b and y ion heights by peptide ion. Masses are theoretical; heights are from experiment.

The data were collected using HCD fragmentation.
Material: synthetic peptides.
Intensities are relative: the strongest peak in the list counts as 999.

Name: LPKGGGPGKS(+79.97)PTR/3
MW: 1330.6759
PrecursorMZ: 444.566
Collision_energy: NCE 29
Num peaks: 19
175.1190 180 y1
211.1441 160 b2
276.1666 60 y2
334.6600 100 y5(2+)
339.2391 40 b3
373.2194 819 y3
396.7400 80 b9(2+)
411.6971 80 y7(2+)
440.2079 100 y8(2+)
468.7186 80 y9(2+)
497.2293 819 y10(2+)
510.3035 120 b6
540.2178 160 y4
609.8032 999 y12(2+)
664.3777 120 b8
668.3127 40 y5
725.3342 80 y6
792.4727 60 b9
993.4514 100 y10

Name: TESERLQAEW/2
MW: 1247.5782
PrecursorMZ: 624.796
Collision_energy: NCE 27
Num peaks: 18
205.0972 719 y1
231.0975 340 b2
318.1296 20 b3
334.1397 70 y2
405.1768 60 y3
422.7116 60 b7(2+)
458.2302 100 b8(2+)
522.7515 100 b9(2+)
533.2354 20 y4
603.2733 70 b5
716.3574 90 b6
802.4206 40 y6
844.4159 410 b7
915.4531 410 b8
931.4632 50 y7
1018.4952 549 y8
1044.4956 999 b9
1147.5378 20 y9

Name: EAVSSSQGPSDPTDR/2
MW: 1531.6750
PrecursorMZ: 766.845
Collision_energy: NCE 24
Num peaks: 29
175.1190 80 y1
201.0870 340 b2
290.1459 30 y2
300.1554 240 b3
387.1874 120 b4
391.1936 20 y3
474.2195 40 b5
486.7227 30 y9(2+)
488.2463 699 y4
530.2387 40 y10(2+)
561.2515 30 b6
573.7547 40 y11(2+)
603.2733 100 y5
617.2708 230 y12(2+)
666.8049 280 y13(2+)
689.3101 130 b7
690.3053 50 y6
702.3235 20 y14(2+)
746.3315 110 b8
787.3581 529 y7
844.3795 999 y8
930.4163 30 b10
972.4381 240 y9
1045.4432 120 b11
1059.4701 310 y10
1146.5022 290 y11
1233.5342 529 y12
1332.6027 40 y13
1358.5707 20 b14